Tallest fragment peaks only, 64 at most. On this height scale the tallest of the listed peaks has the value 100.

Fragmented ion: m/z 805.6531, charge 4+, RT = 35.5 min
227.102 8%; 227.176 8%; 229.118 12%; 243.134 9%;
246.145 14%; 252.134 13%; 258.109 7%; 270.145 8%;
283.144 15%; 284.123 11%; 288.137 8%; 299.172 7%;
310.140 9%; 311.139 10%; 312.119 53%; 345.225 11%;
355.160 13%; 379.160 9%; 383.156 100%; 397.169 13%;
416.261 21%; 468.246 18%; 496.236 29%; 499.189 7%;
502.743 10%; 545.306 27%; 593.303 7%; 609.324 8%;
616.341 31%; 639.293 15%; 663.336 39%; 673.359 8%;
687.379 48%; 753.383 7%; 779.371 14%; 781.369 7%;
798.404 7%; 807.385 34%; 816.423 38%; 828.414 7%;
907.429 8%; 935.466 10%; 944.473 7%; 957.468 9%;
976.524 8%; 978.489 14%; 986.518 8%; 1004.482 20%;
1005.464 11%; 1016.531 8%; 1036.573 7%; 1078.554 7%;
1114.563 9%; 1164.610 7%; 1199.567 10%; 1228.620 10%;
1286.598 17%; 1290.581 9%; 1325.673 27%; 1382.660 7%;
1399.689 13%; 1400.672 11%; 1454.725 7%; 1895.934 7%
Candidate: (-17.03)-QAEAILSNQEYTLAHLEPPDSLEAAEAGIR 90%
Modifications: cyclisation to pyroglutamate on the N-terminus; Chemical formula: C140H219N37O50; Monoisotopic mass: 3218.5732 Da; Precursor mass error: +3.1 ppm; Explained intensity: 59%; Cleavages seen: 14 of 29; Taxon: Homo sapiens; Measured neutral mass: 3218.583 Da
Labelled peaks: [(227.102, "int EP"), (227.176, "int IL"), (243.134, "int LE"), (258.109, "int QE"), (284.123, "a3+"), (310.140, "int PPD"), (312.119, "b3+"), (345.225, "y3+"), (355.160, "a4+"), (383.156, "b4+"), (397.169, "int PPDS"), (416.261, "y4+"), (468.246, "a5+"), (496.236, "b5+"), (545.306, "y5+"), (609.324, "b6+"), (616.341, "y6+"), (663.336, "y13++"), (687.379, "y7+"), (798.404, "y8-H2O+"), (816.423, "y8+"), (986.518, "y19-H2O++"), (1016.531, "y10+"), (1228.620, "y12+"), (1325.673, "y13+"), (1454.725, "y14+")]

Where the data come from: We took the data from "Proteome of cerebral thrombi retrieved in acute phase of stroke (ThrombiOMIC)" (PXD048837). Organism(s): Homo sapiens. Recorded for this sample: material: cerebral thrombus; clinical group: acute ischemic stroke with large vessel occlusion; treatment: mechanical thrombectomy; extract: gel portion 130-40 kDa, in-gel tryptic digest. Protease used: trypsin. Measured on Q Exactive (HCD).